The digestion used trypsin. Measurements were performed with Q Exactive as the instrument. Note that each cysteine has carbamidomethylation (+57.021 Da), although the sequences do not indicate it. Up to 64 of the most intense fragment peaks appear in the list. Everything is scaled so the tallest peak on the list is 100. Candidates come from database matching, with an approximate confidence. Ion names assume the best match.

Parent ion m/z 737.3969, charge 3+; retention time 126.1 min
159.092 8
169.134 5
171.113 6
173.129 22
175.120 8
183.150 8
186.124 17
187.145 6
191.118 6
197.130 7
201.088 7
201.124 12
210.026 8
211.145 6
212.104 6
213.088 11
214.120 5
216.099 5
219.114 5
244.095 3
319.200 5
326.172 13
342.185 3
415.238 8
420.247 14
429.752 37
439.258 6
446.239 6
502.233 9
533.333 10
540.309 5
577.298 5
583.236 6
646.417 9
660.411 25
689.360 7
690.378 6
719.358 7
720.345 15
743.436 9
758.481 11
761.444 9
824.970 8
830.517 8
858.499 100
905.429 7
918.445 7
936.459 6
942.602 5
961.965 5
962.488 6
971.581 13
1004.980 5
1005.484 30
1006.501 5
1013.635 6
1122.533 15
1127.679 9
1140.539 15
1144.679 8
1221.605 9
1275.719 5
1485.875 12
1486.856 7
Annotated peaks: y3 +TAK (319.200); y4 +T (420.247); y5 +I (533.333); y6 +I (646.417); y7 +D (761.444); y8 +P (858.499); y8++ (429.752); y9 +I (971.581); y11 +GV (1127.679); b2 +LG (171.113); b9 (936.459); b11 +FG (1140.539); y2-NH3 (201.124); y7-H2O (743.436); b9-H2O (918.445); b11-H2O (1122.533); b12-H2O (1221.605); internal IP-CO (183.150); internal FA-CO (191.118); internal IP (211.145); internal PD (213.088); internal FA (219.114); internal IPD (326.172); internal IPDI (439.258); internal PFAAD (502.233); internal PDIIT (540.309)
Sequence: LGTPFAADYFGVIPDIITTAK (near certain)
Theoretical neutral mass: 2209.1671 Da
Error: +0.8 ppm
Intensity explained: 52%
Backbone bonds with an ion: 11 of 20
Neutral mass: 2209.169 Da
Order taken from the database: L1-G2, T3-Y9, T19-K21
Another precursor seems to contribute: NVQDGVIGATSQQYPLMMAALGIEAIKK (4+), giving b2 (214.120); y7 (758.481); y9 (942.602); y10 (1013.635); y11 (1144.679); y12 (1275.719)